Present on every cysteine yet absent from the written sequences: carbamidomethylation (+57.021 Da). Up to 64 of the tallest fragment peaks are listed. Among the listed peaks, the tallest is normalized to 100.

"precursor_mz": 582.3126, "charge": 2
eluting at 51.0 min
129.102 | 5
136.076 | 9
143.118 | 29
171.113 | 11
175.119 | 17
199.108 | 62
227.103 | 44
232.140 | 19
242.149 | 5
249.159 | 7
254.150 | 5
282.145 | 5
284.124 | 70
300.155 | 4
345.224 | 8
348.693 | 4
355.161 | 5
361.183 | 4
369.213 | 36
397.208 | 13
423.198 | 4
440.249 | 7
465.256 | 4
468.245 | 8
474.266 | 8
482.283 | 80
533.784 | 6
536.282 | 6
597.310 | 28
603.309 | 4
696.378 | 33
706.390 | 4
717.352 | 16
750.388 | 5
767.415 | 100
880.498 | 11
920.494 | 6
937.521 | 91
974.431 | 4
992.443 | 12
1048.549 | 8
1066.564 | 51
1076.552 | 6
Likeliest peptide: PEGIAVDHLGR
Confidence: 99%
Chemical formula: C50H82N16O16 | Backbone bonds with an ion: 10 of 10 | Precursor neutral mass: 1162.611 Da
Interpreted peaks: 143.118 -> internal GI-28, 171.113 -> internal GI, 175.119 -> y1, 199.108 -> a2, 227.103 -> b2, 232.140 -> y2, 242.149 -> internal GIA, 282.145 -> internal EGI-18, 284.124 -> b3, 300.155 -> internal EGI, 345.224 -> y3, 348.693 -> y6^2+, 369.213 -> a4, 397.208 -> b4, 423.198 -> internal AVDH, 440.249 -> a5, 465.256 -> y4-17, 468.245 -> b5, 482.283 -> y4, 533.784 -> y10^2+, 597.310 -> y5, 696.378 -> y6, 750.388 -> y7-17, 767.415 -> y7, 880.498 -> y8, 920.494 -> y9-17, 937.521 -> y9, 1048.549 -> y10-18, 1066.564 -> y10

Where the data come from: Sample origin: Homo sapiens. Experimental condition: clinical group: histologically normal; time: adult; material: pancreas; extract: basic reversed-phase peptide fractionation; method: basic reversed-phase fractionation, LTQ Orbitrap Elite; fraction: 03. Fragmentation by HCD.